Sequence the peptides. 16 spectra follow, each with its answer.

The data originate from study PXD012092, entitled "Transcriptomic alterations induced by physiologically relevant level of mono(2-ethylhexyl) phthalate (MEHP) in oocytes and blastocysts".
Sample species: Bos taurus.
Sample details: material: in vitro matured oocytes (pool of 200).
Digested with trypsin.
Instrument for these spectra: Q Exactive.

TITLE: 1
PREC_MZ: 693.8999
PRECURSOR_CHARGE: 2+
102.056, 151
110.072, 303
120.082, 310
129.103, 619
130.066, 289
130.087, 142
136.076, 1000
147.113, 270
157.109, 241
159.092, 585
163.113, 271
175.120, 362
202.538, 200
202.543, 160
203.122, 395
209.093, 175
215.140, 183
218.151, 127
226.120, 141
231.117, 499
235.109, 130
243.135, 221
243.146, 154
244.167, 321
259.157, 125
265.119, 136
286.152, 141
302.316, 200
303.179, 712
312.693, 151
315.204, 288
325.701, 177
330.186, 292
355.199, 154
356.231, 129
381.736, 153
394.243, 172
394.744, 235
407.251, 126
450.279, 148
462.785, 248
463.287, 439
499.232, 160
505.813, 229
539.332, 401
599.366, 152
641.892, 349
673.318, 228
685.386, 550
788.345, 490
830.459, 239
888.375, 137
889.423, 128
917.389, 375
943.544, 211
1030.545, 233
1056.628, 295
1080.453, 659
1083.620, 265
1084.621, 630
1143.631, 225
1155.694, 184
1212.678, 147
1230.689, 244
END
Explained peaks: 175.120 = y1 +R, 303.179 = y2 +Q, 1083.620 = y9, 1230.689 = y10 +F, 1084.621 = b9, 1212.678 = b10 +Q, 157.109 = y1-H2O, 286.152 = y2-NH3, 1056.628 = a9, 685.386 = precursor-NH3 2+, 102.056 = E immonium, 120.082 = F immonium
Possible sequences:
1. RFPTLVQLEQR: 0.90
Calculated monoisotopic mass: 1385.7779 Da; Explained intensity: 23%; Protein match: KH domain containing 3 like, subcortical maternal complex member (KHDC3L, E1BPE9); Location: 104-114; Organism: Bos taurus; Order not shown by the fragments: P3-E9

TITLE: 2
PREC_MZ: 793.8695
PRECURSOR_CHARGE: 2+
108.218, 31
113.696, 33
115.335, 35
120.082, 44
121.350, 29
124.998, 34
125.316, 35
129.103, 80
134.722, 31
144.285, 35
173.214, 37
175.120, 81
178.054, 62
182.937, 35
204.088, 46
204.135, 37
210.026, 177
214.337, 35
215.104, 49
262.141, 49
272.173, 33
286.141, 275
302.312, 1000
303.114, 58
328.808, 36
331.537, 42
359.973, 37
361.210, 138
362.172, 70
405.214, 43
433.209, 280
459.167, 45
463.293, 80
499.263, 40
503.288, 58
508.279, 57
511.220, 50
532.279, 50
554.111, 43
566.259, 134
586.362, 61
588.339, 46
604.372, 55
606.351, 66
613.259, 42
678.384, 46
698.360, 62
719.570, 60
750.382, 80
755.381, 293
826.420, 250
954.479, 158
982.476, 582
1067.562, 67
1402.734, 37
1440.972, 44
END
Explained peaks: 175.120 = y1 +R, 272.173 = y2 +P, 698.360 = y8, 755.381 = y9 +G, 826.420 = y10 +A, 954.479 = y11 +Q, 1067.562 = y12 +L
Possible sequences:
1. MEDGSLQAGPGGASGPR: 0.90
Calculated monoisotopic mass: 1585.7155 Da; Explained intensity: 17%; Protein match: DNA polymerase subunit gamma-1 (POLG, E1BDI3); Location: 767-783; Organism: Bos taurus; Order not shown by the fragments: M1-S5, P10-G15

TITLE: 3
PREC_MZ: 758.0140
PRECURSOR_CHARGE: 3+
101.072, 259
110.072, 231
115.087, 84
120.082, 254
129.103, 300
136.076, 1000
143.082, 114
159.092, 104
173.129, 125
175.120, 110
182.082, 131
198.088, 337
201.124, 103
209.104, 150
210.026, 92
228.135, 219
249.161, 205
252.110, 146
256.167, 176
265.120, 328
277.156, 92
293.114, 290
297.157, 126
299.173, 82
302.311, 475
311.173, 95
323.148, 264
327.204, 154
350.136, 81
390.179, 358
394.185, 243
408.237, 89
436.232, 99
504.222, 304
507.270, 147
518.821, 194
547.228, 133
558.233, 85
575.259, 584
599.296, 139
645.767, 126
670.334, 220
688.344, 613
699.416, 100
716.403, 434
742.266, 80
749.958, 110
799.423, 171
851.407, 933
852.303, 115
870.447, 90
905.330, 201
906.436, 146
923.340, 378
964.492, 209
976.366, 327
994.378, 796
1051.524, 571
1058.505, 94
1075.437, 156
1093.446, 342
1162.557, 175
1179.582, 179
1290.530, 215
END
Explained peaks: 182.082 = y1 +Y, 390.179 = y3 +HA, 504.222 = y4 +N, 575.259 = y5 +A, 688.344 = y6 +I, 851.407 = y7 +Y, 964.492 = y8 +L, 1051.524 = y9 +S, 1179.582 = y10 +Q, 293.114 = b2 +YE, 350.136 = b3 +G, 852.303 = b9, 923.340 = b10 +A, 994.378 = b11 +A, 1093.446 = b12 +V, 558.233 = y5-NH3, 1162.557 = y10-NH3, 905.330 = b10-H2O, 976.366 = b11-H2O, 1075.437 = b12-H2O, 1290.530 = b14-H2O, 265.120 = a2, 115.087 = internal AA-CO, 143.082 = internal AA, 173.129 = internal SL-CO, 201.124 = internal SL, 209.104 = internal HA, 228.135 = internal VQ, 249.161 = internal LY-CO, 252.110 = internal NH, 277.156 = internal LY, 299.173 = internal AVQ, 323.148 = internal ANH, 394.185 = internal ANHA, 436.232 = internal IANH, 101.072 = Q immonium, 110.072 = H immonium, 136.076 = Y immonium
Possible sequences:
1. YEGSGEDGGAAVQSLYIANHAY: 0.99
Calculated monoisotopic mass: 2271.0080 Da; Explained intensity: 71%; Protein match: Fructose-bisphosphate aldolase (ALDOC, A0A3S5ZPB0); Location: 489-510; Organism: Bos taurus; Order not shown by the fragments: Y1-E2, S4-G9, H20-A21

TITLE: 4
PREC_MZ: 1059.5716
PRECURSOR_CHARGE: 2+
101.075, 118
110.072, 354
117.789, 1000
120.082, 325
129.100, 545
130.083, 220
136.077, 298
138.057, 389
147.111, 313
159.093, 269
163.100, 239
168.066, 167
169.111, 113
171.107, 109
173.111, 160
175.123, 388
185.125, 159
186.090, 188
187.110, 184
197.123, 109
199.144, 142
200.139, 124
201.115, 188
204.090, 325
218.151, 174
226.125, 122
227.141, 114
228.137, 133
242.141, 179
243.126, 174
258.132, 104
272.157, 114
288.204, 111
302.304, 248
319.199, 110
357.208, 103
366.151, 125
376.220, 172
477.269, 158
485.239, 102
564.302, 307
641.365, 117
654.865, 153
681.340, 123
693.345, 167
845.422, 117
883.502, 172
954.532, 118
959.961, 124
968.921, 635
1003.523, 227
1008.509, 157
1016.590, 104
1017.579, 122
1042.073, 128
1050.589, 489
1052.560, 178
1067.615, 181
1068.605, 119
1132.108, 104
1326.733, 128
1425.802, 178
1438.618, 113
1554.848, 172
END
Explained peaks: 147.111 = y1 +K, 218.151 = y2 +A, 319.199 = y3 +T, 376.220 = y4 +G, 477.269 = y5 +T, 564.302 = y6 +S, 693.345 = y7 +E, 641.365 = b5, 954.532 = b8 +LEA, 1067.615 = b9 +L, 1326.733 = b12 +STA, 1425.802 = b13 +V, 1554.848 = b14 +E, 200.139 = y2-H2O, 1050.589 = b9-NH3, 654.865 = b12-H2O 2+
Possible sequences:
1. RELLELEALSTAVESTGTAK: 0.99
Calculated monoisotopic mass: 2117.1216 Da; Explained intensity: 23%; Protein match: Major vault protein (MVP, Q3SYU9); Location: 704-723; Organism: Bos taurus; Order not shown by the fragments: R1-E5, L6-A8, S10-A12

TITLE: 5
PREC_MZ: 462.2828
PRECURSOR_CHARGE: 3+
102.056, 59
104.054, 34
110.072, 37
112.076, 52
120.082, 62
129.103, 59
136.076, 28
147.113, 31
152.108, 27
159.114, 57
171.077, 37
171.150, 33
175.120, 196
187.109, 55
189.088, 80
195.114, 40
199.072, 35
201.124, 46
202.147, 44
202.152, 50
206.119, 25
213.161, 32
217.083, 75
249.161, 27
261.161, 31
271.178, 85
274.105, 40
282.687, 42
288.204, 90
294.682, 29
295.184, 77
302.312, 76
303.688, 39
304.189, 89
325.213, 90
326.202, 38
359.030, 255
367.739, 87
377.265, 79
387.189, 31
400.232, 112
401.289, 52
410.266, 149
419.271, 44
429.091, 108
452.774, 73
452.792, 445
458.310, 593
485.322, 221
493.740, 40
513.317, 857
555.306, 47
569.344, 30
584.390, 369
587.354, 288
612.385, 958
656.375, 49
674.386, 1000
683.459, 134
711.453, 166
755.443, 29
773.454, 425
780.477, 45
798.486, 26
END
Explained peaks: 175.120 = y1 +R, 288.204 = y2 +I, 401.289 = y3 +I, 458.310 = y4 +G, 587.354 = y5 +E, 674.386 = y6 +S, 773.454 = y7 +V, 400.232 = b4, 513.317 = b5 +L, 612.385 = b6 +V, 711.453 = b7 +V, 798.486 = b8 +S, 271.178 = y2-NH3, 569.344 = y5-H2O, 656.375 = y6-H2O, 755.443 = y7-H2O, 780.477 = b8-H2O, 485.322 = a5, 584.390 = a6, 683.459 = a7, 159.114 = internal VS-CO, 187.109 = internal VS, 189.088 = internal SE-CO, 199.072 = internal SE-H2O, 201.124 = internal SL, 213.161 = internal LV, 217.083 = internal SE, 274.105 = internal SEG, 387.189 = internal SEGI, 102.056 = E immonium
Possible sequences:
1. RVGSLVVSEGIIR: 0.99
Calculated monoisotopic mass: 1383.8198 Da; Explained intensity: 72%; Protein match: NLR family pyrin domain containing 8 (NLRP8, E1BL33); Location: 743-755; Organism: Bos taurus; Order not shown by the fragments: R1-S4

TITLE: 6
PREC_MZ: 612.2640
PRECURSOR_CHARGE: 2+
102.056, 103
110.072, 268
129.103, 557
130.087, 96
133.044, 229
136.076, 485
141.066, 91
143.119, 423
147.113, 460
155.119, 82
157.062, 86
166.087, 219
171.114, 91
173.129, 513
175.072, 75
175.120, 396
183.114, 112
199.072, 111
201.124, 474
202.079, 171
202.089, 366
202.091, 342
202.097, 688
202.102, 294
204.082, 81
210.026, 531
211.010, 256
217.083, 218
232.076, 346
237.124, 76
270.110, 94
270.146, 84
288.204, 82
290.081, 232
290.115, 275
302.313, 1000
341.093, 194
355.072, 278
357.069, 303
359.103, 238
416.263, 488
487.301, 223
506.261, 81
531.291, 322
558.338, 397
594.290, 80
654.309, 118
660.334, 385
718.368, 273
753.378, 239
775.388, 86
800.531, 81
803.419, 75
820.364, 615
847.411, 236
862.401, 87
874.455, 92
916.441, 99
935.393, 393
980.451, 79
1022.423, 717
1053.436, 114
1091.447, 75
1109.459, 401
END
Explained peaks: 175.120 = y1 +R, 416.263 = y4 +GLA, 487.301 = y5 +A, 558.338 = y6 +A, 718.368 = y7 +C[+57.0215], 847.411 = y8 +E, 217.083 = b2 +ES, 199.072 = b2-H2O, 359.103 = b3-H2O, 102.056 = a1, 133.044 = C(cam) immonium
Possible sequences:
1. ESC[+57.0215]EC[+57.0215]AAGLAR: 0.99
Calculated monoisotopic mass: 1222.5071 Da; Explained intensity: 17%; Protein match: Dynein axonemal assembly factor 5 (DNAAF5, G3N314); Location: 193-203; Organism: Bos taurus; Order not shown by the fragments: E1-S2, G8-A10

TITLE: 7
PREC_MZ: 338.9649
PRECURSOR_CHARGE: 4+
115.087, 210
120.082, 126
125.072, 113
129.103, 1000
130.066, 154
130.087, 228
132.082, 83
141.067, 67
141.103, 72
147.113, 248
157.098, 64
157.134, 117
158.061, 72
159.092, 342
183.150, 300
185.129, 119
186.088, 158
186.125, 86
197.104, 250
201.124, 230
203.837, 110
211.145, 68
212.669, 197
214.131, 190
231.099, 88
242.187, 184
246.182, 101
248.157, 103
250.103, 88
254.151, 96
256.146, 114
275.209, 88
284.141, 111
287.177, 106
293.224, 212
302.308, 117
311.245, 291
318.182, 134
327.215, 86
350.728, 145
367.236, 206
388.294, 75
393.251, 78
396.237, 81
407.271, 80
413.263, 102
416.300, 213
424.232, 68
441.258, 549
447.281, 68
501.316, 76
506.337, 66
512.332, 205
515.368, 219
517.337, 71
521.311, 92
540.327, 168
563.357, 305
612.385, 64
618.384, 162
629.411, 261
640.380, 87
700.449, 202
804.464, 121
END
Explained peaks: 147.113 = y1 +K, 275.209 = y2 +K, 388.294 = y3 +L, 517.337 = y4 +E, 618.384 = y5 +T, 804.464 = y6 +W, 242.187 = b2 +LK, 129.103 = y1-H2O, 130.087 = y1-NH3, 311.245 = a3, 159.092 = W immonium
Possible sequences:
1. LKPIPWTELKK: 0.99
Calculated monoisotopic mass: 1351.8228 Da; Explained intensity: 27%; Protein match: NACHT, LRR and PYD domains-containing protein 9 (NLRP9, Q288C4); Location: 39-49; Organism: Bos taurus; Order not shown by the fragments: L1-K2, P3-P5

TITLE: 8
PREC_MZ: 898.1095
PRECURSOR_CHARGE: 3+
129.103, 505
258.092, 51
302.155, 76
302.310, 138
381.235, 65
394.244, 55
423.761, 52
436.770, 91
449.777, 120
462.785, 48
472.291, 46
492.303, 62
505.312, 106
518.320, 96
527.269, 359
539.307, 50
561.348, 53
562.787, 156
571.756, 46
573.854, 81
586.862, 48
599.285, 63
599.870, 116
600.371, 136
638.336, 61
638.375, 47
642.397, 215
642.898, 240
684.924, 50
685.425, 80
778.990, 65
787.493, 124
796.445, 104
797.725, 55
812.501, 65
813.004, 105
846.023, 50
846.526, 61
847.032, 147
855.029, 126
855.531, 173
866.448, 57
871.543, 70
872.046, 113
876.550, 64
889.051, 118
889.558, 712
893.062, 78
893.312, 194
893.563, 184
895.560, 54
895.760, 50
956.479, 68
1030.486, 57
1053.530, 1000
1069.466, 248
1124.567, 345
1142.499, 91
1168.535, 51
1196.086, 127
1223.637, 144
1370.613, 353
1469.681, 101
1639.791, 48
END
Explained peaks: 539.307 = y4, 638.375 = y5 +V, 796.445 = y7 +SA, 956.479 = y8 +C[+57.0215], 1053.530 = y9 +P, 527.269 = y9 2+, 1124.567 = y10 +A, 562.787 = y10 2+, 1223.637 = y11 +V, 1196.086 = y23 2+, 797.725 = y23 3+, 302.155 = b2 +[+42.0106]-MK, 638.336 = b6, 1142.499 = b11, 571.756 = b11 2+, 1370.613 = b13 +LD, 1469.681 = b14 +V, 1639.791 = b16 +VA, 394.244 = internal KPPA
Possible sequences:
1. [+42.0106]-MKPPAAC[+57.0215]TGDALDVVAPC[+57.0215]SAVNHLR: 0.90
Calculated monoisotopic mass: 2691.2931 Da; Explained intensity: 38%; Protein match: Thimet oligopeptidase (THOP1, Q1JPJ8); Location: 1-25; Organism: Bos taurus; Order not shown by the fragments: M1-K2, P3-A6, C7-A11, L12-D13, S19-A20, N22-R25

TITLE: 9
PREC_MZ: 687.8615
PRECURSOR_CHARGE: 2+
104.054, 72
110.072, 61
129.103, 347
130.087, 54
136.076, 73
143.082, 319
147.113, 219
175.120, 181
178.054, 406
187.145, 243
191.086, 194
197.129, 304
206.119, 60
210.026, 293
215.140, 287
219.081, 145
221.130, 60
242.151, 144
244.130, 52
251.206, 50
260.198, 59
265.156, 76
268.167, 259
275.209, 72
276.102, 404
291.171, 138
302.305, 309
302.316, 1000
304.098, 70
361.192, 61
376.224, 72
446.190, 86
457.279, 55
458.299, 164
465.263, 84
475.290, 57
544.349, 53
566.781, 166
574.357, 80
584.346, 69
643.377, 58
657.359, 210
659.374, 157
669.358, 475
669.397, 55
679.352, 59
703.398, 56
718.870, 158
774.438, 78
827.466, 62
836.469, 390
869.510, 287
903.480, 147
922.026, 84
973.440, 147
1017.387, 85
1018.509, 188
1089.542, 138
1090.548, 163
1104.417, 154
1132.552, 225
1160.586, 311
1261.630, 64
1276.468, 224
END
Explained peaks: 147.113 = y1 +K, 475.290 = y4 +QTV, 574.357 = y5 +V, 703.398 = y6 +E, 774.438 = y7 +A, 903.480 = y8 +E, 1018.509 = y9 +D, 1089.542 = y10 +A, 1160.586 = y11 +A, 1261.630 = y12 +T, 215.140 = b2 +IT, 129.103 = y1-H2O, 130.087 = y1-NH3, 457.279 = y4-H2O, 197.129 = b2-H2O, 268.167 = b3-H2O, 187.145 = a2, 679.352 = precursor-NH3 2+, 244.130 = internal TAA, 1090.548 = y10 isotope
Possible sequences:
1. ITAADEAEVQTVK: 0.99
Calculated monoisotopic mass: 1373.7038 Da; Explained intensity: 29%; Protein match: Carboxypeptidase A1 (CPA1, P00730); Location: 28-40; Organism: Bos taurus; Order not shown by the fragments: Q10-V12

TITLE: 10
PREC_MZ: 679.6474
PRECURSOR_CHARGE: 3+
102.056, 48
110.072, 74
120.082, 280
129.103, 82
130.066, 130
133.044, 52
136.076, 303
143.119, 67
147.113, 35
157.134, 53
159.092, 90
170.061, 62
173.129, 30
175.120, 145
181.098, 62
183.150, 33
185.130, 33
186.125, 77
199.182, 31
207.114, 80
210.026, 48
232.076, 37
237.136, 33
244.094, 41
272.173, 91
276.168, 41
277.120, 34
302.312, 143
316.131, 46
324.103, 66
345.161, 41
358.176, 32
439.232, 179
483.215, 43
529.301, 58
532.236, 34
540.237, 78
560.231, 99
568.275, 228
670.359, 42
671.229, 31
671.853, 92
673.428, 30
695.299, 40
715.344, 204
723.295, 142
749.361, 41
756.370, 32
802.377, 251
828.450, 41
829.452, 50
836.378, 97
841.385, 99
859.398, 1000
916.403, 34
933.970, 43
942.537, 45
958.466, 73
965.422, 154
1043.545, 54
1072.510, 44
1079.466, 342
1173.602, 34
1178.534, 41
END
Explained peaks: 175.120 = y1 +R, 276.168 = y2 +T, 439.232 = y3 +Y, 568.275 = y4 +E, 715.344 = y5 +F, 358.176 = y5 2+, 802.377 = y6 +S, 859.398 = y7 +G, 958.466 = y8 +V, 1072.510 = y9 +N, 324.103 = b2 +YC[+57.0215], 560.231 = b4 +VH, 723.295 = b5 +Y, 836.378 = b6 +L, 965.422 = b7 +E, 483.215 = b7 2+, 1079.466 = b8 +N, 540.237 = b8 2+, 1178.534 = b9 +V, 841.385 = y7-H2O, 532.236 = a4, 695.299 = a5, 237.136 = internal VH, 244.094 = internal EN, 277.120 = internal FE, 102.056 = E immonium, 110.072 = H immonium, 120.082 = F immonium, 133.044 = C(cam) immonium, 136.076 = Y immonium
Possible sequences:
1. YC[+57.0215]VHYLENVGSFEYTR: 0.99
Calculated monoisotopic mass: 2035.9098 Da; Explained intensity: 69%; Protein match: Geranylgeranyl pyrophosphate synthase (GGPS1, P56966); Location: 246-261; Organism: Bos taurus; Order not shown by the fragments: Y1-C2, V3-H4

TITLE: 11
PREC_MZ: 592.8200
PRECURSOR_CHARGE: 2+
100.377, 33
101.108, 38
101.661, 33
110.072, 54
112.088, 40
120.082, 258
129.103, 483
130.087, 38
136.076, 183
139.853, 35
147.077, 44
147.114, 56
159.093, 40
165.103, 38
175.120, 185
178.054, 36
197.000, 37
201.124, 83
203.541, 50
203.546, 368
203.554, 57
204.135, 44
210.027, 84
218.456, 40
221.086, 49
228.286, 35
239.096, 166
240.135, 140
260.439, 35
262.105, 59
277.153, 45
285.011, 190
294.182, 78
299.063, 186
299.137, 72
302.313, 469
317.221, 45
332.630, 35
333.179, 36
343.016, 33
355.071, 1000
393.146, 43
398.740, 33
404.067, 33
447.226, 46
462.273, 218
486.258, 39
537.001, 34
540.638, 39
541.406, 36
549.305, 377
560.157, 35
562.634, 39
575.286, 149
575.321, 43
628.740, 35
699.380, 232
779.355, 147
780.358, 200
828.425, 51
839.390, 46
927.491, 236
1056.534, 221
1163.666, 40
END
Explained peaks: 175.120 = y1 +R, 699.380 = y7, 828.425 = y8 +E, 927.491 = y9 +V, 1056.534 = y10 +E, 486.258 = b4, 240.135 = b2-H2O, 101.108 = a1, 112.088 = R-NH3 immonium
Possible sequences:
1. KEVEGPLGAER: 0.99
Calculated monoisotopic mass: 1183.6197 Da; Explained intensity: 16%; Protein match: Paralemmin 3 (PALM3, A0A3Q1LZW1); Location: 473-483; Organism: Bos taurus; Order not shown by the fragments: G5-E10

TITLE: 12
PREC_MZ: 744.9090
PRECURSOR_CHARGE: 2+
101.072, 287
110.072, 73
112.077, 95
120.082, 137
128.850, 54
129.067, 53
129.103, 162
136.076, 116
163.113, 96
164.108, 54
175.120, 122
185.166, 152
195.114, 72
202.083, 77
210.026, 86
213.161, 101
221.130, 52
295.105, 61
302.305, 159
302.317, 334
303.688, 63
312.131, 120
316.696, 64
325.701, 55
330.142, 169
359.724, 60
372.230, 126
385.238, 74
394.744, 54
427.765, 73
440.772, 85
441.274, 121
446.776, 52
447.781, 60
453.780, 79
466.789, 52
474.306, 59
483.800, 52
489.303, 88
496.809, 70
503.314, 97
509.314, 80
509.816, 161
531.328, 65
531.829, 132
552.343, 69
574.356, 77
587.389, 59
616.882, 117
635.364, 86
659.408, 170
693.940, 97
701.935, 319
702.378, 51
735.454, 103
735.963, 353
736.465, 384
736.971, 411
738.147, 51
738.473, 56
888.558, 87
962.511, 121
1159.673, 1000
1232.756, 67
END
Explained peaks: 175.120 = y1 +R, 474.306 = y4 +SVL, 587.389 = y5 +L, 888.558 = y8 +STI, 1159.673 = y11 +PSS, 202.083 = b2 +NS, 330.142 = b3 +Q, 635.364 = y12-H2O 2+, 312.131 = b3-H2O, 101.072 = Q immonium
Possible sequences:
1. NSQPSSSTILSVLR: 0.90
Calculated monoisotopic mass: 1487.7944 Da; Explained intensity: 25%; Protein match: Pleckstrin homology and RhoGEF domain containing G1 (PLEKHG1, A0AAA9SF51); Location: 604-617; Organism: Bos taurus; Order not shown by the fragments: N1-S2, P4-S6, S7-I9, S11-L13

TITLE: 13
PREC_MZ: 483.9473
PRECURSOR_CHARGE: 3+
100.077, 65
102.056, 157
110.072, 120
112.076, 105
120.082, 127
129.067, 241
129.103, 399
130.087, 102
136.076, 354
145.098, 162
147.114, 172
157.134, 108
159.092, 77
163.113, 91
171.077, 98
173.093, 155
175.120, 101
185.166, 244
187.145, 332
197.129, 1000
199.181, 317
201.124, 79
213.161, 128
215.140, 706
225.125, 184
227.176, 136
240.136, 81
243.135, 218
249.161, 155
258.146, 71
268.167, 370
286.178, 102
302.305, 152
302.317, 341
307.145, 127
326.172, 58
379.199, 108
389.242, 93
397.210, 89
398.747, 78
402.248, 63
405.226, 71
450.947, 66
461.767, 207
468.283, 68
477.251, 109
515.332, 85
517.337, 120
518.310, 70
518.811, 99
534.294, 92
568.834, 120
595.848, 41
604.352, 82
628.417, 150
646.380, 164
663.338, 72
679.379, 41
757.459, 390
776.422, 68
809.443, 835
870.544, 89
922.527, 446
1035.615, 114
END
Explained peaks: 147.114 = y1 +K, 389.242 = y3 +LE, 517.337 = y4 +K, 646.380 = y5 +E, 809.443 = y6 +Y, 405.226 = y6 2+, 922.527 = y7 +I, 461.767 = y7 2+, 1035.615 = y8 +L, 518.310 = y8 2+, 568.834 = y9 2+ +T, 604.352 = y10 2+ +A, 243.135 = b2 +EI, 129.103 = y1-H2O, 130.087 = y1-NH3, 258.146 = y2-H2O, 225.125 = b2-H2O, 397.210 = b4-H2O, 102.056 = a1, 215.140 = a2, 286.178 = a3, 534.294 = internal IYEK, 136.076 = Y immonium
Possible sequences:
1. EIATLIYEKLEK: 0.99
Calculated monoisotopic mass: 1448.8126 Da; Explained intensity: 43%; Order not shown by the fragments: E1-I2, L10-E11

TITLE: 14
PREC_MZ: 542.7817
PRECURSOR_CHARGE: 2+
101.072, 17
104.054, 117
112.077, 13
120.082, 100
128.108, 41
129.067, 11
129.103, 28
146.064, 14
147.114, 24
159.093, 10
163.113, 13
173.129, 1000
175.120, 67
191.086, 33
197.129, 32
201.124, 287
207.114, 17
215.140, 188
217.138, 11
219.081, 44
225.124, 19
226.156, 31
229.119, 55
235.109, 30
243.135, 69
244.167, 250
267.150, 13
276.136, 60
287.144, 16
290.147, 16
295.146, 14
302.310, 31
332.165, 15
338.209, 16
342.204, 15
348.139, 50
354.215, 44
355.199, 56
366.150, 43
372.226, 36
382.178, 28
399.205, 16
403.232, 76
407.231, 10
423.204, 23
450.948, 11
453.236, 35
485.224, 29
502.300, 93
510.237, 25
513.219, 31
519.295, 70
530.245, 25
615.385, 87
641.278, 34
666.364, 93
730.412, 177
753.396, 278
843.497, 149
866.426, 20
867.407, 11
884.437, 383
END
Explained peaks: 147.114 = y1 +K, 244.167 = y2 +P, 372.226 = y3 +Q, 519.295 = y4 +F, 666.364 = y5 +F, 753.396 = y6 +S, 884.437 = y7 +M, 201.124 = b2 +SI, 332.165 = b3 +M, 129.103 = y1-H2O, 226.156 = y2-H2O, 354.215 = y3-H2O, 355.199 = y3-NH3, 866.426 = y7-H2O, 867.407 = y7-NH3, 173.129 = a2, 191.086 = internal MS-CO, 207.114 = internal SF-CO, 219.081 = internal MS, 235.109 = internal SF, 267.150 = internal FF-CO, 276.136 = internal FQ, 295.146 = internal FF, 348.139 = internal MSF-H2O, 366.150 = internal MSF, 382.178 = internal SFF, 423.204 = internal FFQ, 510.237 = internal SFFQ, 513.219 = internal MSFF, 101.072 = Q immonium, 104.054 = M immonium, 120.082 = F immonium
Possible sequences:
1. SIMSFFQPK: 0.99
Calculated monoisotopic mass: 1083.5423 Da; Explained intensity: 70%; Protein match: DNA ligase (LIG1, A0A3S5ZPU0); Location: 156-164; Organism: Bos taurus; Order not shown by the fragments: S1-I2

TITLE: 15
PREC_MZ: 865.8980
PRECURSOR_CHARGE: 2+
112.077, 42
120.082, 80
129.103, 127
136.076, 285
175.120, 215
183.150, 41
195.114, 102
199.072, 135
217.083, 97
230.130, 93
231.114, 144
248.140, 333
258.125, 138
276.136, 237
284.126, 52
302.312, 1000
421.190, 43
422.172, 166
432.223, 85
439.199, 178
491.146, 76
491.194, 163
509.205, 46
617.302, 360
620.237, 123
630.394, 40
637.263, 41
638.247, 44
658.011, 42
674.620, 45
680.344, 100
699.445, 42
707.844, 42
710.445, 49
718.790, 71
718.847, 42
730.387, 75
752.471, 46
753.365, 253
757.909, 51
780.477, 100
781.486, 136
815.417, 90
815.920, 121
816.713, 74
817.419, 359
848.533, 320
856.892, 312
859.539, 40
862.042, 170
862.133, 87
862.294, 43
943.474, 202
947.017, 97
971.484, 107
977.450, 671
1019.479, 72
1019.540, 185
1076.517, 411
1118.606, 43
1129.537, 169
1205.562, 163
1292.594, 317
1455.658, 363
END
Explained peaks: 175.120 = y1 +R, 432.223 = y3 +QE, 617.302 = y5 +GQ, 730.387 = y6 +L, 817.419 = y7 +S, 977.450 = y8 +C[+57.0215], 1076.517 = y9 +V, 1205.562 = y10 +E, 1292.594 = y11 +S, 1455.658 = y12 +Y, 276.136 = b2 +QF, 439.199 = b3 +Y, 258.125 = b2-H2O, 421.190 = b3-H2O, 422.172 = b3-NH3, 509.205 = b4-NH3, 637.263 = b5-H2O, 638.247 = b5-NH3, 248.140 = a2, 856.892 = precursor-H2O 2+, 199.072 = internal SE-H2O, 217.083 = internal SE, 120.082 = F immonium, 136.076 = Y immonium
Possible sequences:
1. QFYSEVC[+57.0215]SLGQQER: 0.99
Calculated monoisotopic mass: 1729.7730 Da; Explained intensity: 52%; Protein match: CDP-diacylglycerol--glycerol-3-phosphate 3-phosphatidyltransferase, mitochondrial (PGS1, Q2KJ28); Location: 438-451; Organism: Bos taurus; Order not shown by the fragments: Q1-F2, G10-Q11, Q12-E13

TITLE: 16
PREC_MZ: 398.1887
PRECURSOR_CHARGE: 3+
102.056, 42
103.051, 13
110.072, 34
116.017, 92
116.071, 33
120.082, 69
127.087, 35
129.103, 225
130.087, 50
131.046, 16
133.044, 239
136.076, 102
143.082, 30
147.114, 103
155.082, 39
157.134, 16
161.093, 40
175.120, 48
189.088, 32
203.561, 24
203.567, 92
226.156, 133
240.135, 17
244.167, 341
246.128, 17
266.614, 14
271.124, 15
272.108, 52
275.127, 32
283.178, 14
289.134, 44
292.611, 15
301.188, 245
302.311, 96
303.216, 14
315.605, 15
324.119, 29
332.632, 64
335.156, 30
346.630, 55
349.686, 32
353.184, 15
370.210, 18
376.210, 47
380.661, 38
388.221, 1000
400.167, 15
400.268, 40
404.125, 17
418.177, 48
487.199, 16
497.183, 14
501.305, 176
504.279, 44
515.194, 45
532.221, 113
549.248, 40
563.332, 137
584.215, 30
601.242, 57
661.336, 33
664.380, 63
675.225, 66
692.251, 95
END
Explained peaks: 147.114 = y1 +K, 244.167 = y2 +P, 301.188 = y3 +G, 388.221 = y4 +S, 501.305 = y5 +I, 661.336 = y6 +C[+57.0215], 289.134 = b2 +C[+57.0215]K, 418.177 = b3 +E, 532.221 = b4 +N, 266.614 = b4 2+, 692.251 = b5 +C[+57.0215], 346.630 = b5 2+, 129.103 = y1-H2O, 130.087 = y1-NH3, 226.156 = y2-H2O, 283.178 = y3-H2O, 370.210 = y4-H2O, 271.124 = b2-H2O, 272.108 = b2-NH3, 400.167 = b3-H2O, 515.194 = b4-NH3, 675.225 = b5-NH3, 133.044 = a1, 127.087 = internal GP-CO, 155.082 = internal GP, 404.125 = internal ENC[+57.0215], 102.056 = E immonium
Possible sequences:
1. C[+57.0215]KENC[+57.0215]ISGPK: 0.99
Calculated monoisotopic mass: 1191.5376 Da; Explained intensity: 68%; Protein match: Aurora kinase A (AURKA, Q2TA06); Location: 4-13; Organism: Bos taurus; Order not shown by the fragments: C1-K2